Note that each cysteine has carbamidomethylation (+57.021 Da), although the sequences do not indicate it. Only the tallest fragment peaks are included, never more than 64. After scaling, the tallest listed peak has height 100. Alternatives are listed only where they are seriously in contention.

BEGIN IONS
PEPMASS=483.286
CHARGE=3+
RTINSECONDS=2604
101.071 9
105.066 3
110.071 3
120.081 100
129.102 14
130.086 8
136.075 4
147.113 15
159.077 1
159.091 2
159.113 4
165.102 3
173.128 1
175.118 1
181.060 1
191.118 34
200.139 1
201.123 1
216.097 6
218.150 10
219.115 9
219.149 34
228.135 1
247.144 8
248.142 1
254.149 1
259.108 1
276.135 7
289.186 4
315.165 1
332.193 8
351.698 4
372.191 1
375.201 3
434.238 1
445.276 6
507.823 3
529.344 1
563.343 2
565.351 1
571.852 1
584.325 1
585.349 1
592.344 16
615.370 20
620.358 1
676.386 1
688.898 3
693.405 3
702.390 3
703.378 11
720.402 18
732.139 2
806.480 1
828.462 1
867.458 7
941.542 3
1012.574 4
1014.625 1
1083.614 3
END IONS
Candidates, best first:
1. AFSQFVRPLIAAK (confidence 99%)
PTMs: none | Elemental formula: C69H110N18O16 | Calculated monoisotopic mass: 1446.8347 Da | Matched intensity: 70% | Cleavages seen: 7 of 12 | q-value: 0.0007 | Protein: Chromodomain-helicase-DNA-binding protein 4 (CHD4, Q14839) | Organism: Homo sapiens | Observed mass: 1446.836 Da | Order not fixed by the main ion series: F5-I10
Identified fragments: 147.113 = y1 | 218.150 = y2 | 289.186 = y3 | 507.823 = y9²⁺ | 571.852 = y10²⁺ | 615.370 = y11²⁺ | 688.898 = y12²⁺ | 219.115 = b2 | 129.102 = y1-H2O | 130.086 = y1-NH3 | 200.139 = y2-H2O | 201.123 = y2-NH3 | 563.343 = y10-NH3²⁺ | 191.118 = a2 | 216.097 = int SQ | 219.149 = int FV-CO | 247.144 = int FV | 276.135 = int QF | 375.201 = int QFV | 101.071 = imm Q | 120.081 = imm F

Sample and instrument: Species of origin: Homo sapiens. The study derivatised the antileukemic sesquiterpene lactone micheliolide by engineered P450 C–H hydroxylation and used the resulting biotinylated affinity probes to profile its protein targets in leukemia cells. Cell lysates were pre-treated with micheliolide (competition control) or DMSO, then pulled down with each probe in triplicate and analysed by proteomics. Sample details: strain: M9-ENL1; material: cell lysate; extract: neutravidin pull-down with biotinylated micheliolide probe. Digestion protease: trypsin. Peptides were fragmented with HCD and the spectra were recorded on Q Exactive Plus.